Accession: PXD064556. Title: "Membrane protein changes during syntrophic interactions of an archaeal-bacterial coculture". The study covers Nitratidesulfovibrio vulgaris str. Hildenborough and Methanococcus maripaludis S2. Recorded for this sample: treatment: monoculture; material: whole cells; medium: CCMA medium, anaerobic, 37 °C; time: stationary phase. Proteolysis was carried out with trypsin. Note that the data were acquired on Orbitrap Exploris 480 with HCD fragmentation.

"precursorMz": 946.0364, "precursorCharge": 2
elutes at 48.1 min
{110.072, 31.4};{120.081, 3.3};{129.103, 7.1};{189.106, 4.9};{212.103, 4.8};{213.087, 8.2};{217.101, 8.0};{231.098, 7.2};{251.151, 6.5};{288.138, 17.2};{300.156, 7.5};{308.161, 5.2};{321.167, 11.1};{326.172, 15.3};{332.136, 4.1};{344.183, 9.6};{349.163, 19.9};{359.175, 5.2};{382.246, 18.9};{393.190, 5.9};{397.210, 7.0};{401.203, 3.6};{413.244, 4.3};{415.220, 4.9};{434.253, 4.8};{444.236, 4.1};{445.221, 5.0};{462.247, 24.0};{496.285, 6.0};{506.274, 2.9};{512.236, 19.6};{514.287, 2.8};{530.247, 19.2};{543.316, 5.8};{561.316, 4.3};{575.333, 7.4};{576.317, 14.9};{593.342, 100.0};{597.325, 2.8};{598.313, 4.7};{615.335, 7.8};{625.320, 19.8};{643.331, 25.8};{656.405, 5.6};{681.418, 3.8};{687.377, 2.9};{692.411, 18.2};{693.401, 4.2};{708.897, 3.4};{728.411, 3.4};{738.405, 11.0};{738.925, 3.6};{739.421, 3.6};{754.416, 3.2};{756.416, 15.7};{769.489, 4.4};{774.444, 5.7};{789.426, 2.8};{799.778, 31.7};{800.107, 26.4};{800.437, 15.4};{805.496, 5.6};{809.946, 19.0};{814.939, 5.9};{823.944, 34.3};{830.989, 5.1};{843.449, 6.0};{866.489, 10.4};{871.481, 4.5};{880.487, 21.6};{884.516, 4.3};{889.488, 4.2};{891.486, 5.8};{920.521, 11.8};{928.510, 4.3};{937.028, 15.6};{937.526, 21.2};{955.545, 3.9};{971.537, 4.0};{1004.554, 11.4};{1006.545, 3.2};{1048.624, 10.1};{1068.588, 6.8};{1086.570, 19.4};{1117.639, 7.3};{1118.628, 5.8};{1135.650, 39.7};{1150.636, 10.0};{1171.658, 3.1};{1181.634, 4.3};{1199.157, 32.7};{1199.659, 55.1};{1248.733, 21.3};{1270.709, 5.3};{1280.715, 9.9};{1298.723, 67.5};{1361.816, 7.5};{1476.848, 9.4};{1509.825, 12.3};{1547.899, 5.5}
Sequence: ETLADLISKDIVPNHLL
Confidence: 99%
Also possible: none found
Calculated monoisotopic mass: 1890.0462 Da
Bond coverage: 15 of 16
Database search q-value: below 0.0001
Protein: Diaminopimelate decarboxylase (lysA, Q6LXZ3)
Location: 420-436
Protein's organism: Methanococcus maripaludis
Observed mass: 1890.058 Da
Order taken from the database: E1-T2
Peak assignments: {"110.072": "Imm-H", "212.103": "int. PN", "213.087": "b2-H2O", "231.098": "b2", "251.151": "int. HL", "300.156": "int. LAD", "326.172": "b3-H2O", "344.183": "b3", "349.163": "int. PNH", "382.246": "y3", "397.210": "b4-H2O", "401.203": "int. TLAD", "413.244": "int. LADL", "415.220": "b4", "462.247": "int. PNHL", "496.285": "y4", "512.236": "b5-H2O", "530.247": "b5", "576.317": "y5-NH3", "593.342": "y5", "615.335": "a6", "625.320": "b6-H2O", "643.331": "b6", "681.418": "y12++", "692.411": "y6", "738.405": "b7-H2O", "738.925": "y13++", "739.421": "y13++ M+1", "756.416": "b7", "774.444": "y14++", "805.496": "y7", "814.939": "b15-H2O++", "823.944": "b15++", "830.989": "y15++", "843.449": "b8", "871.481": "b16-H2O++", "880.487": "b16++", "920.521": "y8", "937.028": "parent-H2O++", "937.526": "parent-NH3++", "971.537": "b9", "1048.624": "y9", "1086.570": "b10", "1117.639": "y10-H2O", "1118.628": "y10-NH3", "1135.650": "y10", "1171.658": "a11", "1181.634": "b11-H2O", "1199.659": "b11", "1248.733": "y11", "1280.715": "b12-H2O", "1298.723": "b12", "1361.816": "y12", "1476.848": "y13", "1509.825": "b14"}